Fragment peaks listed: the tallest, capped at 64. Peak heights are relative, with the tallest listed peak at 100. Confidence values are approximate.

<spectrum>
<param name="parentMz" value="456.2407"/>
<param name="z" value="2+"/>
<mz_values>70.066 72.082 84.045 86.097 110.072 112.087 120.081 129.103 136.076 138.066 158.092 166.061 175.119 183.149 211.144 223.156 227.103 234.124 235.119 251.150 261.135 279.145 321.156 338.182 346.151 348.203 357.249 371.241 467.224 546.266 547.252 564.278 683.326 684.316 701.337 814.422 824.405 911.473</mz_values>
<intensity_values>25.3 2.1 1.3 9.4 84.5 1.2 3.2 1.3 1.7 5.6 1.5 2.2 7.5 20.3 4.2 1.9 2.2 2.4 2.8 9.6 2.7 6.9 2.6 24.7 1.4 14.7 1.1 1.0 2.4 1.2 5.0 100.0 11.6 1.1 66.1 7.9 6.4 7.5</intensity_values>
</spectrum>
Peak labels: P immonium at 70.066 | E-H2O immonium at 84.045 | L/I immonium at 86.097 | H immonium at 110.072 | R-NH3 immonium at 112.087 | Y immonium at 136.076 | y1-NH3 at 158.092 | y1 at 175.119 | a2 at 183.149 | b2 at 211.144 | int. LH-CO at 223.156 | int. PE at 227.103 | int. HP at 235.119 | int. LH at 251.150 | y2-NH3 at 321.156 | y2 at 338.182 | b3 at 348.203 | y3 at 467.224 | y4-H2O at 546.266 | y4-NH3 at 547.252 | y4 at 564.278 | y5-H2O at 683.326 | y5-NH3 at 684.316 | y5 at 701.337 | y6 at 814.422 | precursor at 911.473
Top candidate: PLHPEYR
Probability correct: 99%
Molecular formula: C42H62N12O11
Explained intensity: 92%
Termini: one end was not made by the enzyme
Residues the ladder does not order: none

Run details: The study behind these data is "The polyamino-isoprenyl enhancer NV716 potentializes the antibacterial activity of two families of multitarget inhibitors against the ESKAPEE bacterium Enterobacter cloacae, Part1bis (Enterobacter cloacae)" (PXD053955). Sampled organism(s): Enterobacter cloacae. Conditions of this sample: strain: ATCC 23355; material: cell lysate; extract: streptavidin enrichment of click-labelled proteins. The protease used was trypsin. The instrument in this experiment was Q Exactive Plus. Fragment peaks have been charge-reduced to 1+ wherever their charge could be determined.